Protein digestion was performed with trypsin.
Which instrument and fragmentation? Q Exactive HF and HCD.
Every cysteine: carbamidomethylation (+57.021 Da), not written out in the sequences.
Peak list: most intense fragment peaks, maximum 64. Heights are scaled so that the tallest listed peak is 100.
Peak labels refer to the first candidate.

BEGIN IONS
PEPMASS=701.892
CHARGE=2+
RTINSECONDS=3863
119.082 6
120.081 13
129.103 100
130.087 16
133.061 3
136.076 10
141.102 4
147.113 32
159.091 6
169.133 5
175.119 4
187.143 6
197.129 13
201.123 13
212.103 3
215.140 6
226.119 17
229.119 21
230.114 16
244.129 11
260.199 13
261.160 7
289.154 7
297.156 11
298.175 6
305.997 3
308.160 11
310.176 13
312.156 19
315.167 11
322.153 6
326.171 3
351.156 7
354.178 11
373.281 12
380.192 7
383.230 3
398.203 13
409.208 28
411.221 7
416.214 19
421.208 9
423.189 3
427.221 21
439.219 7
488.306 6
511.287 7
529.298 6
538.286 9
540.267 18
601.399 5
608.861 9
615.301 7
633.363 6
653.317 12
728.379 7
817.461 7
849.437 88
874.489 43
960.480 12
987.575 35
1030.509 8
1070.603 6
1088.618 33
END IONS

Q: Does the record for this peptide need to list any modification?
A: No modification to report.

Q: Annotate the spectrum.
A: 147.113 is y1 +K, 260.199 is y2 +L, 373.281 is y3 +L, 488.306 is y4 +D, 601.399 is y5 +L, 817.461 is y7 +SE, 874.489 is y8 +G, 987.575 is y9 +L, 1088.618 is y10 +T, 608.861 is y11^2+ +K, 315.167 is b3 +ADK, 416.214 is b4 +T, 529.298 is b5 +L, 1030.509 is b10, 129.103 is y1-H2O, 130.087 is y1-NH3, 1070.603 is y10-H2O, 297.156 is b3-H2O, 398.203 is b4-H2O, 511.287 is b5-H2O

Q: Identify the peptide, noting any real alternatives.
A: ADKTLGSELDLLK 99%

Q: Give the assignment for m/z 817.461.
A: The annotation at m/z 817.461 is y7, which stands for the last 7 residues (SELDLLK), charge 1+.